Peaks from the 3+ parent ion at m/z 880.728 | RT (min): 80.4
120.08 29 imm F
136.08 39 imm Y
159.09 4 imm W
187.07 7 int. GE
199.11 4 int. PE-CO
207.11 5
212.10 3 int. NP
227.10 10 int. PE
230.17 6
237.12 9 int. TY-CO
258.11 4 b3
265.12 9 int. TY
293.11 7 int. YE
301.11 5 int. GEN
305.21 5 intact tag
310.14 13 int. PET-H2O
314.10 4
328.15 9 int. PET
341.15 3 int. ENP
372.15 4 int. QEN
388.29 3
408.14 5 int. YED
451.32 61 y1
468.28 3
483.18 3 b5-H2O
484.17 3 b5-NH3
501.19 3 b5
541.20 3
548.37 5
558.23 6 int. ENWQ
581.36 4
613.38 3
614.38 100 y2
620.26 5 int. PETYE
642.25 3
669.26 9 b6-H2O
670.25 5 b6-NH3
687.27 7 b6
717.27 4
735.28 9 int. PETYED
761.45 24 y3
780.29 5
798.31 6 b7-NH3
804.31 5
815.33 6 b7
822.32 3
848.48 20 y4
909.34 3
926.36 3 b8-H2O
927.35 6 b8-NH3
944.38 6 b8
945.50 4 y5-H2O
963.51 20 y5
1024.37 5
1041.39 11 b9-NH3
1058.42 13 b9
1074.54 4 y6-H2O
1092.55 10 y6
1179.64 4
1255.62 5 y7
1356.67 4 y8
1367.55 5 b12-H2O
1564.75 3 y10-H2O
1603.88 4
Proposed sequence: EAGENWQENPETYEDSFYK(+304.21) - 99%
Mods: a TMTpro tag on K19
Monoisotopic mass: 2639.1624 Da
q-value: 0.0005
Protein match: Voltage-dependent calcium channel subunit alpha-2/delta-1 (Cacna2d1, P54290)
Location: 735-753
Measured neutral mass: 2639.162 Da

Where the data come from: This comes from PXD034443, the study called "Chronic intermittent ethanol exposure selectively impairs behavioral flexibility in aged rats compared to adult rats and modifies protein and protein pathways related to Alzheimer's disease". This sample is of Rattus norvegicus origin. Sample details: material: hippocampus; time: young adult (8 weeks old at start); tmt mix: ethanol gavage and water gavage rats; fraction: 1. Proteolysis was carried out with trypsin. MS used: Q Exactive HF.